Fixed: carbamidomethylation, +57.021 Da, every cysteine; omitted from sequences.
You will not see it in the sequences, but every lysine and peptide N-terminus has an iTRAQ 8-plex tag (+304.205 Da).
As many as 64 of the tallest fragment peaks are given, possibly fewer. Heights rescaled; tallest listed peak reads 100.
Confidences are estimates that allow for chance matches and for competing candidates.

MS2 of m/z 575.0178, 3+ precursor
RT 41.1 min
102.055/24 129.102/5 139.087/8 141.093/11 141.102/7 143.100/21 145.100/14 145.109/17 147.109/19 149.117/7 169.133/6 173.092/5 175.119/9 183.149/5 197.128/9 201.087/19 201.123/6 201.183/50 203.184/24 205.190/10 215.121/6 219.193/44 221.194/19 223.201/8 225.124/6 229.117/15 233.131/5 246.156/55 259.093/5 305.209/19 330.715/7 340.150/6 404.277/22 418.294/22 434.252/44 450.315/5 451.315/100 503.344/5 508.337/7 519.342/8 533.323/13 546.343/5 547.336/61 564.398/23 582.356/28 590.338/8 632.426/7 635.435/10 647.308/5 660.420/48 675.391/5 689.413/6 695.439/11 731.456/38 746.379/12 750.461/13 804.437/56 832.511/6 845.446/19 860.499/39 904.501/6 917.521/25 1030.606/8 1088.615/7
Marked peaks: immonium E at 102.06 | intact tag at 305.21 | b1 at 434.25 | y1 at 451.32 | a2 at 519.34 | b2 at 547.34 | y2 at 564.40 | a3 at 632.43 | y3 at 635.44 | b3 at 660.42 | b4 at 731.46 | y4 at 750.46 | b5 at 860.50 | b7 at 1088.62
Interpretation: ELLAEIDALK
Estimated probability: 99%
Other contenders: none
Modified residues: only the fixed ones
Calculated mass: 1722.0389 Da
Mass error: -4.2 ppm
Bonds covered: 9 of 9
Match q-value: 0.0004
Protein's organism: Microcystis aeruginosa
Measured neutral mass: 1722.032 Da
Order taken from the database: none

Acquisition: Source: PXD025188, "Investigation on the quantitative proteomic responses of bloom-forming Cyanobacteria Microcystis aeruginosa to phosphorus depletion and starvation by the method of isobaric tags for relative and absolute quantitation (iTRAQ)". The sample is from Microcystis aeruginosa. The study asks how phosphorus limitation changes the proteome of the bloom-forming cyanobacterium Microcystis aeruginosa FACHB-905 and its microcystin production. Cultures were grown for 7 days at 5.4, 0.054 or 0 mg/L phosphorus, and biological replicates were combined in one 8-plex iTRAQ experiment. The runs are the 15 SCX fractions of that single labelled mixture. Peptides were generated by digestion with trypsin. MS instrument: Q Exactive HF | fragmentation: HCD.